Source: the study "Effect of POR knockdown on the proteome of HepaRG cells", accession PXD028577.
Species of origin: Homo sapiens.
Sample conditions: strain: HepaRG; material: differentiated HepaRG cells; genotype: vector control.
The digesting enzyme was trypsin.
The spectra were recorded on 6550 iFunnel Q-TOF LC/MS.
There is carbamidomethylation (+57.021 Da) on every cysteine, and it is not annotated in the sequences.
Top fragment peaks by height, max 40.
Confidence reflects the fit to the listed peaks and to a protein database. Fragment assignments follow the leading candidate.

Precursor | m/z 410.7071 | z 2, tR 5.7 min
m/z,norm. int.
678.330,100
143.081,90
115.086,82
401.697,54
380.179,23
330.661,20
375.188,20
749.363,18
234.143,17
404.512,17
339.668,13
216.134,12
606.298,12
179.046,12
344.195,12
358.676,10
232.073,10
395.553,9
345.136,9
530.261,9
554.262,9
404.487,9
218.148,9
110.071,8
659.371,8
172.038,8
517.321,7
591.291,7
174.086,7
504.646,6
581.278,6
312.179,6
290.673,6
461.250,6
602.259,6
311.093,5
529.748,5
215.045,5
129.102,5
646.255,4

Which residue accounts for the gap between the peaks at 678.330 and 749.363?
A gap of 71.033 fits alanine (A), residue mass 71.037.

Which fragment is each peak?
234.143: y2
591.291: y5
678.330: y6
339.668: y6++
749.363: y7
375.188: y7++
143.081: b2
345.136: b4
129.102: y1-H2O
216.134: y2-H2O
330.661: y6-H2O++
115.086: a2
401.697: precursor-H2O++

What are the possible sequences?
AASDELSK (high)

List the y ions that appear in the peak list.
y2, y5, y6 and y7.

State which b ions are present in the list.
b2 and b4.

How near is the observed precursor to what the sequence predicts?
From the calculated m/z, 410.7060, an error of +2.7 ppm follows.

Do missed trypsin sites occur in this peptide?
Count: 0.